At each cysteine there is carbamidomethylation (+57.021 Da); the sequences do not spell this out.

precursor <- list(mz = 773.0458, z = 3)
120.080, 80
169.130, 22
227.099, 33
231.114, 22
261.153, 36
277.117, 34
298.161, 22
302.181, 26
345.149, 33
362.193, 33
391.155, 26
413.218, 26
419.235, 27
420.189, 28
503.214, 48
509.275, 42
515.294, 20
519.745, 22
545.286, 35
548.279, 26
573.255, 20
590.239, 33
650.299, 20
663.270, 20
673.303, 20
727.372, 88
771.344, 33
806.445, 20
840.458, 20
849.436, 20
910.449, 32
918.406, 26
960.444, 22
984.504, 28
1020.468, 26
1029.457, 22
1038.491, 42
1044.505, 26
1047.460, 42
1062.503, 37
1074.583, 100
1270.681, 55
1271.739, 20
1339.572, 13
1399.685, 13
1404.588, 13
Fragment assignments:
120.080 → imm. F
261.153 → y2+
503.214 → PEFE internal
509.275 → y4+
727.372 → y6+
771.344 → b7+
840.458 → y7+
910.449 → y8-NH3+
918.406 → b8+
1029.457 → b9-H2O+
1047.460 → b9+
1074.583 → y9+
1270.681 → y11+
Proposed peptide: QDTISPEFEPVFSLFAFTNK (90%)
PTMs: none; Precursor mass error: -6.8 ppm; Intensity explained: 43%; Source protein: Elongator complex protein 2 (ELP2, Q6IA86); Protein positions: 644-663; Taxon: Homo sapiens

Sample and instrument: The origin of the sample is Homo sapiens. Experimental condition: material: induced pluripotent stem cells; strain: 32R1-P32. Digestion was done with trypsin. Acquired on TripleTOF 5600.